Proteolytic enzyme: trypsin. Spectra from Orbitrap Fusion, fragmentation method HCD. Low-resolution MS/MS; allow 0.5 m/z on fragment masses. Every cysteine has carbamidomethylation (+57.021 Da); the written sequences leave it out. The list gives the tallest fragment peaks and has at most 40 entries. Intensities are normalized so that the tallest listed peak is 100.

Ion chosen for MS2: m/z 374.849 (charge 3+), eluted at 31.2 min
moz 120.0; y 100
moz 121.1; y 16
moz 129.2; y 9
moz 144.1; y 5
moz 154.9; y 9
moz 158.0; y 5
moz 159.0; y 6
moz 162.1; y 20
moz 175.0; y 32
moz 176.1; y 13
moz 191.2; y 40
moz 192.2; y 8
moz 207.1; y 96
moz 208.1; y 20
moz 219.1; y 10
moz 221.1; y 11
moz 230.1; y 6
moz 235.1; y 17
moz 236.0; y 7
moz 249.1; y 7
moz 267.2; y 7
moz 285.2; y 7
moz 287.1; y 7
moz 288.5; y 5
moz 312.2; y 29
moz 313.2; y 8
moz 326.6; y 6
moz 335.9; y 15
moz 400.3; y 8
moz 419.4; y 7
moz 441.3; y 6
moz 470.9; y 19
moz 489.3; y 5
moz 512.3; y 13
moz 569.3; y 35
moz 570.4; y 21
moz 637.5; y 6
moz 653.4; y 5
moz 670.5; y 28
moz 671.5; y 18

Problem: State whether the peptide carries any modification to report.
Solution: None to report.

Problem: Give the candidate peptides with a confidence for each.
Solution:
* SFAFTGAEHR (prob. 99%)

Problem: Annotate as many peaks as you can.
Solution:
  120.0 imm. F
  207.1 a2
  569.3 y5
  175.0 y1
  312.2 y2
  670.5 y6
  235.1 b2
  335.9 y6(2+)
  512.3 y4
  221.1 y3(2+)
  400.3 y7-18(2+)
  285.2 y5(2+)
  441.3 y3

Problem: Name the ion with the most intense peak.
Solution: The identity of the m/z 120.0 peak is imm. F: the immonium ion of phenylalanine.

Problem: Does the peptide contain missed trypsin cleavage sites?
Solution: It has none.

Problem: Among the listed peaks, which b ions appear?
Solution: b2.

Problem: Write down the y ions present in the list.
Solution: y1, y2, y3, y4, y5 and y6.